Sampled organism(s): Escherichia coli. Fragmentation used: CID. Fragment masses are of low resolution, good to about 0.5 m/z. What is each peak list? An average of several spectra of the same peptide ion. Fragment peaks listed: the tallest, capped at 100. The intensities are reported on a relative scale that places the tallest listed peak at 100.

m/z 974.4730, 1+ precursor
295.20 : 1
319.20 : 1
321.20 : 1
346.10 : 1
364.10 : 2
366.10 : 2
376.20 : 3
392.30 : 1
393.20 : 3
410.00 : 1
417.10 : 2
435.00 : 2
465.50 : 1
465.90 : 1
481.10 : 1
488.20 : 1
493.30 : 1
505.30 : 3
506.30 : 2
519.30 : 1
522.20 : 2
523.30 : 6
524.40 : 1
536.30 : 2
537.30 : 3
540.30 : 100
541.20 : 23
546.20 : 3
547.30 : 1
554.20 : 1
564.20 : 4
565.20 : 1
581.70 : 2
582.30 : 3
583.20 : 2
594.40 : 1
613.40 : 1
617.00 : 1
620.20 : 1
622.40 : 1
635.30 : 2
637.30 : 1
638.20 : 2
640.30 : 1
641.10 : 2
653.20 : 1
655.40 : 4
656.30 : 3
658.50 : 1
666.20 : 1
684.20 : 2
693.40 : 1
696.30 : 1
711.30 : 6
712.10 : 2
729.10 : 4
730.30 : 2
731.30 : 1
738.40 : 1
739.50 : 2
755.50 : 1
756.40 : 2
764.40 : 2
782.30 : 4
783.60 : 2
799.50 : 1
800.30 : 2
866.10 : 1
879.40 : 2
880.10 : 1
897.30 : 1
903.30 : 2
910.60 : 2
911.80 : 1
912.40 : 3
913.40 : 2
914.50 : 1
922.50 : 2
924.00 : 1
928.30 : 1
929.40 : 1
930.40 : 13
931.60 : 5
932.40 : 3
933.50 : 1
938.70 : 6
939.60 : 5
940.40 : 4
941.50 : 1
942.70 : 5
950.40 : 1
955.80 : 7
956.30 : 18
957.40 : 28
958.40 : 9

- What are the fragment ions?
  540.30  y4
957.40  parent-NH3
541.20  y4 iso1
711.30  b6-H2O
756.40  y6

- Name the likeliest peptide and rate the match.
  - AFTDFFAR - 0.99

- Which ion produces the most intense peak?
  m/z: 540.30 | Ion: y4 | Description: the last 4 residues (FFAR), charge 1+

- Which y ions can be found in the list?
  y4 and y6.